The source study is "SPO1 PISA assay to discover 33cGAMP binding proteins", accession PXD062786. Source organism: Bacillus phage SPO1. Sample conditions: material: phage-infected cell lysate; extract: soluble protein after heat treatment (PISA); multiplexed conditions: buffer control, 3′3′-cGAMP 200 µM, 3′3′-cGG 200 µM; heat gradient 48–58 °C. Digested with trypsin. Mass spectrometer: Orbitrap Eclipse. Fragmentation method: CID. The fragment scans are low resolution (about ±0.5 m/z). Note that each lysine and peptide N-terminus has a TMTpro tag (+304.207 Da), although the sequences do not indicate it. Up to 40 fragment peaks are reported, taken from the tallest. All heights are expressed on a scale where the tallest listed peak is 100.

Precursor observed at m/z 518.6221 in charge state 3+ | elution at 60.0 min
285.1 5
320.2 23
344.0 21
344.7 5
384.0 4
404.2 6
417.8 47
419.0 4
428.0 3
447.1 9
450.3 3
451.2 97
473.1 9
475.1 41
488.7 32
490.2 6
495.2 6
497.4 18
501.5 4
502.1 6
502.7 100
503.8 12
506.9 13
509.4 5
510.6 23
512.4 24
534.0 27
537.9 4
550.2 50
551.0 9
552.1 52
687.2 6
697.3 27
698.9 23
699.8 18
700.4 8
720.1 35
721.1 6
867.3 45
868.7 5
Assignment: NDGEFHVK
Confidence: 99%
Competing matches: nothing close
Modifications: only the fixed ones | Explained intensity: 65% | Bonds covered: 5 of 7 | Protein: Gp0.11 (0.11, B6V2W8) | Position in protein: 16-23 | Precursor neutral mass: 1552.844 Da | Order not fixed by the main ion series: N1-D2, G3-E4
Annotation:
502.7,b(6)++
451.2,y(1)
552.1,b(7)++
550.2,y(2)
417.8,y(4)++
867.3,b(5)
720.1,b(4)
534.0,b(2)
512.4,precursor-H2O+++
510.6,y(6)++
344.0,y(3)++
473.1,y(5)-H2O++
551.0,y(2) isotope
687.2,y(3)
721.1,b(4) isotope